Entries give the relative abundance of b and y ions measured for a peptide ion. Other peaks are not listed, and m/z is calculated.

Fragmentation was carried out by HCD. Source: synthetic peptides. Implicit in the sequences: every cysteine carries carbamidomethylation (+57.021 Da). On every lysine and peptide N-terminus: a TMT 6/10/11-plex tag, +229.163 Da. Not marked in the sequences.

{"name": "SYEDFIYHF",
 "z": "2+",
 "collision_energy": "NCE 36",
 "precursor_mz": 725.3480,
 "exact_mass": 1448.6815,
 "ms2": [[1147.5509, 12, "b7"], [984.4876, 41, "b6"], [871.4035, 82, "b5"], [724.3351, 100, "b4"], [609.3082, 9, "b3"], [480.2656, 5, "b2"], [466.2085, 5, "y3"], [317.2022, 5, "b1"], [303.1452, 36, "y2"]]}

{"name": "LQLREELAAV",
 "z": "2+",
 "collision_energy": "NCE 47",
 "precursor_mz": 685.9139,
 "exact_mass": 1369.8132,
 "ms2": [[1111.6672, 3, "b7"], [1028.5735, 5, "y9"], [998.5832, 11, "b6"], [900.5149, 3, "y8"], [787.4308, 4, "y7"], [740.4980, 2, "b4"], [591.8558, 6, "b8(2+)"], [584.3969, 38, "b3"], [556.3373, 10, "b7(2+)"], [499.7953, 59, "b6(2+)"], [471.3128, 100, "b2"], [435.2740, 14, "b5(2+)"], [343.2543, 57, "b1"], [189.1234, 21, "y2"], [118.0863, 23, "y1"]]}

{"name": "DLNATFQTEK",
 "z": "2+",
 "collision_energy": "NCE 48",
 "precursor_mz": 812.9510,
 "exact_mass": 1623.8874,
 "ms2": [[891.4774, 1, "b6"], [881.4930, 1, "y5"], [744.4089, 7, "b5"], [734.4246, 2, "y4"], [643.3613, 12, "b4"], [606.3660, 5, "y3"], [572.3242, 32, "b3"], [505.3183, 5, "y2"], [458.2812, 18, "b2"], [376.2757, 18, "y1"], [345.1971, 100, "b1"]]}

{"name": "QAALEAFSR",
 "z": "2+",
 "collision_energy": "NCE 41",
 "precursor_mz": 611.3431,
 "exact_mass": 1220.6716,
 "ms2": [[960.5352, 4, "b7"], [864.4574, 30, "y8"], [813.4668, 41, "b6"], [793.4203, 14, "y7"], [742.4297, 82, "b5"], [722.3832, 9, "y6"], [613.3871, 58, "b4"], [609.2991, 9, "y5"], [500.3030, 83, "b3"], [480.2565, 56, "y4"], [429.2659, 44, "b2"], [409.2194, 8, "y3"], [358.2288, 59, "b1"], [262.1510, 13, "y2"], [175.1190, 100, "y1"]]}

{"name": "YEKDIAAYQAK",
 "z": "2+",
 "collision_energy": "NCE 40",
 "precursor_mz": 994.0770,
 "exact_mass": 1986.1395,
 "ms2": [[1249.7192, 18, "b7"], [1178.6821, 30, "b6"], [1108.6200, 11, "y8"], [1107.6450, 17, "b5"], [994.5610, 100, "b4"], [880.5090, 13, "y6"], [879.5340, 10, "b3"], [809.4719, 13, "y5"], [738.4348, 13, "y4"], [733.4426, 6, "y9(2+)"], [625.3633, 7, "b7(2+)"], [589.8447, 10, "b6(2+)"], [575.3714, 12, "y3"], [522.2761, 17, "b2"], [447.3128, 26, "y2"], [393.2336, 16, "b1"], [376.2757, 40, "y1"]]}

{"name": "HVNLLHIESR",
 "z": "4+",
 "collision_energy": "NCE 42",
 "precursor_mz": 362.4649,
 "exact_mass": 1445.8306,
 "ms2": [[806.5086, 1, "b5"], [754.4206, 5, "y6"], [693.4245, 9, "b4"], [641.3365, 16, "y5"], [580.3405, 40, "b3"], [504.2776, 40, "y4"], [466.2975, 25, "b2"], [391.1936, 44, "y3"], [377.7140, 1, "y6(2+)"], [367.2291, 100, "b1"], [347.2159, 6, "b4(2+)"], [321.1719, 17, "y5(2+)"], [290.6739, 62, "b3(2+)"], [262.1510, 74, "y2"], [233.6524, 4, "b2(2+)"], [184.1182, 18, "b1(2+)"], [175.1190, 36, "y1"]]}

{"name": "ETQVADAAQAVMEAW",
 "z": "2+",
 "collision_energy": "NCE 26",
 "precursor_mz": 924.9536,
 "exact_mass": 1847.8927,
 "ms2": [[1313.6898, 78, "b11"], [1214.6215, 78, "b10"], [1143.5844, 44, "b9"], [1015.5258, 100, "b8"], [944.4886, 56, "b7"], [873.4515, 56, "b6"], [758.4246, 44, "b5"], [687.3875, 33, "b4"], [588.3190, 22, "b3"], [536.2173, 44, "y4"], [405.1768, 22, "y3"], [276.1343, 56, "y2"], [205.0972, 56, "y1"]]}

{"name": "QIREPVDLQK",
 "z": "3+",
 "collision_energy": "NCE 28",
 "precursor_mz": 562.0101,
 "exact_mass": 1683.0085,
 "ms2": [[928.5665, 4, "y6"], [756.4565, 1, "b4"], [732.4453, 6, "y4"], [663.9008, 6, "y9(2+)"], [654.8773, 4, "b9(2+)"], [617.4184, 39, "y3"], [607.3588, 1, "y8(2+)"], [590.8480, 4, "b8(2+)"], [534.3060, 100, "b7(2+)"], [504.3343, 7, "y2"], [476.7925, 4, "b6(2+)"], [464.7869, 1, "y6(2+)"], [378.7319, 11, "b4(2+)"], [376.2757, 7, "y1"], [358.2288, 2, "b1"], [314.2106, 3, "b3(2+)"]]}